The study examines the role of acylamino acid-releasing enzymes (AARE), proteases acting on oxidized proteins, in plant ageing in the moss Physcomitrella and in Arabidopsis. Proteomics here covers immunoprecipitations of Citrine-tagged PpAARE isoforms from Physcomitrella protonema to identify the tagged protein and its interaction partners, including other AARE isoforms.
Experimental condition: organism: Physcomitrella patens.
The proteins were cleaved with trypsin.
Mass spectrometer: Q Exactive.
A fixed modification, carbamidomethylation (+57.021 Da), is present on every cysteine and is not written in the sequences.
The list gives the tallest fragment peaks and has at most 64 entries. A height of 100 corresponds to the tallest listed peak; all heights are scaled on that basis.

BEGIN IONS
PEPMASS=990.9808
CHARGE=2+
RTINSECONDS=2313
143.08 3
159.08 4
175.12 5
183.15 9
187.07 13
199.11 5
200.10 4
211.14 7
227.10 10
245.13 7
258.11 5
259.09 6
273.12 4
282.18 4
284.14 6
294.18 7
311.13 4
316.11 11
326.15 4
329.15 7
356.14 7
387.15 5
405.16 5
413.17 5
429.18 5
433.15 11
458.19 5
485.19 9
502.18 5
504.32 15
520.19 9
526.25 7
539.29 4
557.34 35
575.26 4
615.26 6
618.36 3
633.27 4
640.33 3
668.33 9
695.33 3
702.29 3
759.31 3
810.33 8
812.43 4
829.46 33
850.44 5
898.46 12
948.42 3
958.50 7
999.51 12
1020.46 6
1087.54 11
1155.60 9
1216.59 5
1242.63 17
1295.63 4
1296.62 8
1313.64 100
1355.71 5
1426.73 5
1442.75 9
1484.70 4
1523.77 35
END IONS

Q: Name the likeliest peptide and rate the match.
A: AAGEEPLPEEEPNNPIFK [99%]

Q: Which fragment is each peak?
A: 294.18 [y2] | 504.32 [y4] | 618.36 [y5] | 829.46 [y7] | 958.50 [y8] | 1087.54 [y9] | 1216.59 [y10] | 1313.64 [y11] | 1426.73 [y12] | 1523.77 [y13] | 143.08 [b2] | 200.10 [b3] | 329.15 [b4] | 458.19 [b5] | 668.33 [b7] | 812.43 [y7-NH3] | 1295.63 [y11-H2O] | 1296.62 [y11-NH3] | 311.13 [b4-H2O] | 640.33 [a7] | 183.15 [internal-PL-CO] | 187.07 [internal-GE] | 199.11 [internal-EP-CO] | 211.14 [internal-PL] | 227.10 [internal-EP] | 258.11 [internal-AGE] | 259.09 [internal-EE] | 316.11 [internal-GEE] | 326.15 [internal-PNN] | 356.14 [internal-EEP] | 387.15 [internal-AGEE] | 413.17 [internal-GEEP] | 485.19 [internal-PEEE] | 695.33 [internal-PLPEEE]